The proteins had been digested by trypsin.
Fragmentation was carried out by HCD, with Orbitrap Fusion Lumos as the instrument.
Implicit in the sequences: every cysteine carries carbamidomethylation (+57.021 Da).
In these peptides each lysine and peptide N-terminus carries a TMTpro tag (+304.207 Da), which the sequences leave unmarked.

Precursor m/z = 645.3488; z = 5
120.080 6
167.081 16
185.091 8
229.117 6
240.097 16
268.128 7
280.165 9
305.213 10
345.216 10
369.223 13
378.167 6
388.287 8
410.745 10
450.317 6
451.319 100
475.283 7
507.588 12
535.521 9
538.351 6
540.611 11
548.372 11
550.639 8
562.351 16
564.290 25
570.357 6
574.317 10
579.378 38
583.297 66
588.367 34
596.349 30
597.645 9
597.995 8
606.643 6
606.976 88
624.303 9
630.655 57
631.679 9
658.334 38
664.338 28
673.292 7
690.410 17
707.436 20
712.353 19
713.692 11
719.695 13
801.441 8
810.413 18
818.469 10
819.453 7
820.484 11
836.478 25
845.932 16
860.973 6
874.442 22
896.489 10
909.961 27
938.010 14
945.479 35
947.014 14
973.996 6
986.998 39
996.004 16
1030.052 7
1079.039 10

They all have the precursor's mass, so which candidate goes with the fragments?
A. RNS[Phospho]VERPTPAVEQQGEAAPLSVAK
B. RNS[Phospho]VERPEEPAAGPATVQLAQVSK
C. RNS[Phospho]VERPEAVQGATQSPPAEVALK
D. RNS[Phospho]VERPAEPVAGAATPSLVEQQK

Chosen: D (RNS[Phospho]VERPAEPVAGAATPSLVEQQK). Counting the matched b and y ions gives 1 for A, 2 for B, 2 for C and 18 for D.

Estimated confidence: near certain
Marked peaks: 451.319 [y(1)], 579.378 [y(2)], 707.436 [y(3)], 836.478 [y(4)], 712.353 [b(9)++], 507.588 [b(10)+++], 810.413 [b(11)++], 540.611 [b(11)+++], 845.932 [b(12)++], 564.290 [b(12)+++], 874.442 [b(13)++], 583.297 [b(13)+++], 909.961 [b(14)++], 606.976 [b(14)+++], 945.479 [b(15)++], 630.655 [b(15)+++], 996.004 [b(16)++], 664.338 [b(16)+++], 562.351 [y(2)-NH3], 690.410 [y(3)-NH3], 818.469 [y(4)-H2O], 819.453 [y(4)-NH3], 860.973 [b(14)-H3PO4++], 896.489 [b(15)-H3PO4++], 947.014 [b(16)-H3PO4++], 986.998 [b(16)-H2O++], 1079.039 [b(18)-H2O++], 167.081 [internal PS-H2O], 185.091 [internal PS], 229.117 [internal VE], 305.213 [intact tag]